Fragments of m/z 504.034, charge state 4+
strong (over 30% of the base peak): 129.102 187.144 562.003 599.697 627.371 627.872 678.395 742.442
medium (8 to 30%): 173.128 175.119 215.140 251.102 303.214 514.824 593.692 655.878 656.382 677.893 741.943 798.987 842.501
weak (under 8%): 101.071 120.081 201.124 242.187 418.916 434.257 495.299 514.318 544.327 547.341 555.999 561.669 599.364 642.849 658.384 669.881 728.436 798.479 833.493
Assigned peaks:
imm Q 101.071
y1-H2O 129.102
y4 434.257
y5 547.341
y6-NH3 658.384
Proposed peptide: GGDKGNNKLNLAGVQLLSSK 0.60

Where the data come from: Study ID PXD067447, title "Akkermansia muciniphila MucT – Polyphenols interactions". Sample from Akkermansia muciniphila ATCC BAA-835. Sample details: strain: MucT (ATCC BAA-835); material: cells; medium: basal medium; treatment: vehicle control; time: 12 h. Proteins were proteolysed with trypsin. Spectra were recorded on Orbitrap Exploris 480 using HCD fragmentation.